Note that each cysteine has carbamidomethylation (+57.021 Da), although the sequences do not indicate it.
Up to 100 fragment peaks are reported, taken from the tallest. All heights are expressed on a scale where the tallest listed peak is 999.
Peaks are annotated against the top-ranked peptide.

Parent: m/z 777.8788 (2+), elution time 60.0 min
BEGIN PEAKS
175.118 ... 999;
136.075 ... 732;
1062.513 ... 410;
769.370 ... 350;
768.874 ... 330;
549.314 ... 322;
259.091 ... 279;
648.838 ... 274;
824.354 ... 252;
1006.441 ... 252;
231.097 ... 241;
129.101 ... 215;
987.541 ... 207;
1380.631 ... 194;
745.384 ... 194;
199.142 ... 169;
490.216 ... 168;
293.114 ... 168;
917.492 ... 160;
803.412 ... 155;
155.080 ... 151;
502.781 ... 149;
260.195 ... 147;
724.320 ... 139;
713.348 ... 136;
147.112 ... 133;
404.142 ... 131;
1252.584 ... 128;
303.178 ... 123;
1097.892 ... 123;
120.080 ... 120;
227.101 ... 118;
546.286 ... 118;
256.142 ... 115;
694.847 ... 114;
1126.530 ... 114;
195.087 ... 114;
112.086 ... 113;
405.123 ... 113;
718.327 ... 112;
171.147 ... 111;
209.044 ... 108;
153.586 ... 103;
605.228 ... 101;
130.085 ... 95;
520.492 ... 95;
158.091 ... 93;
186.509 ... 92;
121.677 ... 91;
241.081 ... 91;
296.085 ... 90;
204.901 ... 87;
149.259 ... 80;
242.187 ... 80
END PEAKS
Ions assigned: {"y1 +R": 175.118, "y2 +Q": 303.178, "y4 +FV": 549.314, "y8²⁺": 502.781, "y10²⁺ +YE": 648.838, "y11²⁺ +E": 713.348, "b2 +EE": 259.091, "b8": 1006.441, "b10 +FV": 1252.584, "b11 +Q": 1380.631, "y1-NH3": 158.091, "y6-NH3": 803.412, "y8-NH3": 987.541, "b2-H2O": 241.081, "b3-H2O": 404.142, "a2": 231.097, "precursor-H2O²⁺": 768.874, "precursor-NH3²⁺": 769.370, "internal EY": 293.114, "imm. R-NH3": 112.086, "imm. F": 120.080, "imm. Y": 136.075}
Candidate sequences:
  EEYEAIRDFVQR | 99%
Chemical formula: C68H103N19O23; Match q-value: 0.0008; Neutral mass: 1553.743 Da; Residues whose order the peaks leave open: Y3-E4, A5-D8, F9-V10

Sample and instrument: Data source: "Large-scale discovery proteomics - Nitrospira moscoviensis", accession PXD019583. The sample originates from Nitrospira moscoviensis. Sample conditions: run type: fraction series; strain: M-1; genome: NZ_CP011801.1; material: cells; medium: NOB mineral salts medium with nitrite; setting: membrane bioreactor, steady state; extract: soluble protein fraction, high pH reversed-phase fractionated; fraction: high pH fraction 3. Protease: trypsin. Run on Q Exactive.